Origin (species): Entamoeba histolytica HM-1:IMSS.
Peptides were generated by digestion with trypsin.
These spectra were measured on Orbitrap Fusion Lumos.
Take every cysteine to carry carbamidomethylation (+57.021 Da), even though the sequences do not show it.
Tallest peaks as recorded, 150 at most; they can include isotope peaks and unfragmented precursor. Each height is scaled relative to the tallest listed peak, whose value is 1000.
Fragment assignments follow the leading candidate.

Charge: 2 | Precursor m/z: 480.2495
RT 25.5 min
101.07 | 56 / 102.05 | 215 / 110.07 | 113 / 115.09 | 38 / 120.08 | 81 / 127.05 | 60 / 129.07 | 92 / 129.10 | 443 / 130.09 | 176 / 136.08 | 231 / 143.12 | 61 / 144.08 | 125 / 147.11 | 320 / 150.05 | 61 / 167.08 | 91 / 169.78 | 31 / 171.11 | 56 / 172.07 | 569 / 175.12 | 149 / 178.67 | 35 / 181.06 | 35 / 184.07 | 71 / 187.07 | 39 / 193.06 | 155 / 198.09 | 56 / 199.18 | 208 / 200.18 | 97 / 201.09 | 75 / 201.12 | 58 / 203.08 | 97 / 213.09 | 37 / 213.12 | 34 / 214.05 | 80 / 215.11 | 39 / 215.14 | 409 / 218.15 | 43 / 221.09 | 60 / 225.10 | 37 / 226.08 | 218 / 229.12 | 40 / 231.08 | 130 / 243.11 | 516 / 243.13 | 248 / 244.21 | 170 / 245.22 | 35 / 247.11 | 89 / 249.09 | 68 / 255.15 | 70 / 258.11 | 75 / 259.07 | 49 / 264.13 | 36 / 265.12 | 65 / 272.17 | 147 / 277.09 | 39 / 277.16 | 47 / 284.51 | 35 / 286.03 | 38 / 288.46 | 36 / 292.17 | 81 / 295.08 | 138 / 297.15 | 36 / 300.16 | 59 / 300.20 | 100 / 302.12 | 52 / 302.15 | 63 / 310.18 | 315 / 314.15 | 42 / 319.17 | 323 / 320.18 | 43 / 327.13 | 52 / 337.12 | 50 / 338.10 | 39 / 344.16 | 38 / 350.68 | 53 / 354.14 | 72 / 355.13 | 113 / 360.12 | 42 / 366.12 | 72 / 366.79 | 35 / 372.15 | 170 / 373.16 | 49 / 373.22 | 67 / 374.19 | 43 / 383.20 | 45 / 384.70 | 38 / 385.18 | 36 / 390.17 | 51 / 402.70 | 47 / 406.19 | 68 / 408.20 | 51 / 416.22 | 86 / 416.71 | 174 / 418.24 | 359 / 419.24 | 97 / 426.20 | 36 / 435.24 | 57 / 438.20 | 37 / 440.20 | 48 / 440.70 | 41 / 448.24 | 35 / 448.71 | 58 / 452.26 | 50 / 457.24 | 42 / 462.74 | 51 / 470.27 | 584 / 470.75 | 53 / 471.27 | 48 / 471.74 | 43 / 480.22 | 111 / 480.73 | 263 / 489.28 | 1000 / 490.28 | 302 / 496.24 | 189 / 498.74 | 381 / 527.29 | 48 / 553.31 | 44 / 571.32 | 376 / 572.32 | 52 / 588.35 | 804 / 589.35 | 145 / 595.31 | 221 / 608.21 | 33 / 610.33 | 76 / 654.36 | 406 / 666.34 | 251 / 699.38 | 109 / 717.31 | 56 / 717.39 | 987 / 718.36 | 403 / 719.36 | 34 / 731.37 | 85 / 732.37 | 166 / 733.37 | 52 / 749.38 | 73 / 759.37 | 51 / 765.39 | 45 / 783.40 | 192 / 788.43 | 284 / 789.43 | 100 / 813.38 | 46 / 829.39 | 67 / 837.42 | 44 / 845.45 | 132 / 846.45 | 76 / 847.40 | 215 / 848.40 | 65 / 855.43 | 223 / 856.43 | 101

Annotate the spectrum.
y1 = 175.12, y3 = 319.17, y4 = 418.24, y5 = 489.28, y6 = 588.35, y7 = 717.39, y8 = 788.43, y9 = 845.45, b2 = 172.07, b3 = 243.11, b4 = 372.15, y3-NH3 = 302.15, y6-NH3 = 571.32, y7-H2O = 699.38, b3-H2O = 225.10, b3-NH3 = 226.08, b4-H2O = 354.14, b4-NH3 = 355.13, a2 = 144.08, a3 = 215.11, int. GAE = 258.11, int. AEV = 300.16, Imm-E = 102.05, y3 iso1 = 320.18, b4 iso1 = 373.16, y4 iso1 = 419.24, y5 iso1 = 490.28, y6-NH3 iso1 = 572.32, y6 iso1 = 589.35, y8 iso1 = 789.43, y9 iso1 = 846.45

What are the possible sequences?
NGAEVAVGSR (confident)
Likely co-fragmented peptide: M(ox)M(ox)AVGEYK (2+), giving y1 = 147.11, b2 = 295.08, y2 = 310.18, b3 = 366.12, y4 = 496.24, y5 = 595.31, y6 = 666.34, y7 = 813.38